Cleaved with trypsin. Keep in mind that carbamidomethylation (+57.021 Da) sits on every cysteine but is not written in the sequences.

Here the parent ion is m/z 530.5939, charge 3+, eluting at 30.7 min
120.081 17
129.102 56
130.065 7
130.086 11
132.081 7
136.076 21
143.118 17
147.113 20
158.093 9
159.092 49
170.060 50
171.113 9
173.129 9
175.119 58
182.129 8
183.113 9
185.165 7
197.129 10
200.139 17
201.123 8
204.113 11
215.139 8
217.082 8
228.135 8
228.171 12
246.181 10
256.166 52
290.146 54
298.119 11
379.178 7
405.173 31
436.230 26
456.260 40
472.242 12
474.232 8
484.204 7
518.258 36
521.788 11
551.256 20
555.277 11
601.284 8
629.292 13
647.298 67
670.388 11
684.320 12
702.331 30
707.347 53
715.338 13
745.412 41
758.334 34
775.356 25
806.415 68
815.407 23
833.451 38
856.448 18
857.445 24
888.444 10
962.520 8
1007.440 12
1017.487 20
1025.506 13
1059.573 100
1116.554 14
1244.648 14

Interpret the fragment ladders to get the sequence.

The precursor ion (m/z 530.5939, charge 3+) has a neutral mass of 1588.760 Da.

y series, read from the C-terminus, beginning at water plus a proton (19.018):
y1 175.119: +156.101 = R
y2 290.146: +115.027 = D
y3 405.173: +115.027 = a mass that would fit D
y4 518.258: +113.085 = L/I
y5 647.298: +129.040 = E
y6 775.356: +128.058 = Q
y7 888.444: +113.088 = L/I
y8 1017.487: +129.043 = E
y9 1116.554: +99.067 = V
y10 1244.648: +128.094 = K
From the last y ion up to MH+: 345.12 = a gap, left open

The b series is read from the N-terminus and starts from a proton (1.007):
b2 217.082: +216.075 = a gap that may be D + T, or E + S (this step gives no order)
b 702.331: +485.249 = a gap, left open
b 815.407: +113.076 = L/I

Joining the ladders at b 217.082 and y 1244.648: 129.04 = E

From these steps alone: [gap 216.075]EKVELQEL[gap 115.027]DR. L stands for leucine or isoleucine, which have the same mass.

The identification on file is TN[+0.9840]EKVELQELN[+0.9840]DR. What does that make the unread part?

216.075 Da is TN[+0.9840], whose residues add up to 216.075.
115.027 Da is N[+0.9840], whose residues add up to 115.027.
Total: 1588.758 Da calculated, 1588.760 Da from the precursor.

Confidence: high, 98%
Fragment assignments: y1 = 175.12, y2 = 290.15, y3 = 405.17, y4 = 518.26, y5 = 647.30, y6 = 775.36, y7 = 888.44, y8 = 1017.49, y9 = 1116.55, y10 = 1244.65, b2 = 217.08, b6 = 702.33, b7 = 815.41, b8^2 = 472.24, y1-NH3 = 158.09, y5-H2O = 629.29, y6-NH3 = 758.33, y6-H2O^2 = 379.18, b5-H2O = 555.28, b6-H2O = 684.32